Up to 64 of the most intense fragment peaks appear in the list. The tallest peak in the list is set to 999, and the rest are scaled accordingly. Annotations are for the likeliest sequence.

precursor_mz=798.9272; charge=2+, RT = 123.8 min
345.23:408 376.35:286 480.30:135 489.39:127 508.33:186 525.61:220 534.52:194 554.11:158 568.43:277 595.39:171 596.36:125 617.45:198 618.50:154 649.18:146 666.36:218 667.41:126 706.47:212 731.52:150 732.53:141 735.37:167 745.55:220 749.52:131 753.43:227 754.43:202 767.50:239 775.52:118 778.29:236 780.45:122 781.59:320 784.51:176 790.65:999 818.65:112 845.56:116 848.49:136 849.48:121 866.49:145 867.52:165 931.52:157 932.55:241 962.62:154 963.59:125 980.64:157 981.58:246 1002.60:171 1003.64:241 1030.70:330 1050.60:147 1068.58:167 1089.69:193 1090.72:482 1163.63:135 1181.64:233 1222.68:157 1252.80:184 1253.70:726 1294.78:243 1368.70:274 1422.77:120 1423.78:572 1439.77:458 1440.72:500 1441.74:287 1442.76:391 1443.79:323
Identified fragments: 617.45 (y(5)), 731.52 (y(6)), 931.52 (y(8)), 1002.60 (y(9)), 1089.69 (y(10)), 1252.80 (y(11)), 345.23 (b(1)), 508.33 (b(2)), 595.39 (b(3)), 666.36 (b(4)), 753.43 (b(5)), 866.49 (b(6)), 980.64 (b(7)), 1422.77 (b(11)), 735.37 (b(5)-18), 848.49 (b(6)-18), 962.62 (b(7)-18), 1163.63 (b(9)-17), 480.30 (a(2))
Rank 1: (+229.16)-DYSASINSLLER
Confidence: 99%
Could also be: none
Elemental formula: C66[13C]4H114N17[15N]O24
Calculated monoisotopic mass: 1595.8358 Da
Matched intensity: 23%
Taxon: Homo sapiens
Observed mass: 1595.840 Da

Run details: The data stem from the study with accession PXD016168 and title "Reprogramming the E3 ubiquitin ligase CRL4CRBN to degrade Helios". Organism(s): Homo sapiens. Experimental condition: run type: fraction series; strain: Jurkat; material: cells; health: T-cell acute lymphoblastic leukemia cell line; time: 4 hours; tmt channels: vehicle (DMSO) x3, ALV1 1 µM, ALV2 1 µM; fraction: 22. Digest: trypsin. Mass spectrometer Orbitrap Fusion Lumos, fragmentation CID. Fragment tolerance: 0.5 m/z.